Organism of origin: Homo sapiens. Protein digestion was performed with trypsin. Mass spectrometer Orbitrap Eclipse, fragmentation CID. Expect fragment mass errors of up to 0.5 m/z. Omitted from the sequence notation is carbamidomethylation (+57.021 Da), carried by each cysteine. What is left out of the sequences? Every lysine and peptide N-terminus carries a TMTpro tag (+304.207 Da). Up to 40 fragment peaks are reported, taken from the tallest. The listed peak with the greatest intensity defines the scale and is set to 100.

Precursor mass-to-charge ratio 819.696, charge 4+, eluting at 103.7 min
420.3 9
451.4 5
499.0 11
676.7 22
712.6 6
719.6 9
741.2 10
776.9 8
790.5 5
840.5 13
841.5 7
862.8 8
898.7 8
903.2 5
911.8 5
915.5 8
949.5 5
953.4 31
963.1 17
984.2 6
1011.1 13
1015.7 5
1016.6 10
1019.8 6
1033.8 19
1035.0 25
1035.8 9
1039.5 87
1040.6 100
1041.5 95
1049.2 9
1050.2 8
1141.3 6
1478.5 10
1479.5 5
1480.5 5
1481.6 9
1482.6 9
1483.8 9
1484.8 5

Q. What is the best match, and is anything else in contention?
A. DLWASKNENEEILERPAQLANAR
Certainty: 99%

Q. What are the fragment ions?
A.
420.3 → b1
451.4 → y12^3+
499.0 → y9^2+
676.7 → y12^2+
712.6 → b7^2+
719.6 → b3
741.2 → y13^2+
776.9 → b8^2+
790.5 → b4
840.5 → y8
841.5 → y8 13C
862.8 → y15^2+
898.7 → b10^2+
911.8 → b18^3+
915.5 → y21^3+
949.5 → b19^3+
963.1 → b11^2+
984.2 → y17^2+
1019.8 → b12^2+
1035.0 → b22^3+

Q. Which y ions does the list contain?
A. y8, y9, y12, y13, y15, y17 and y21.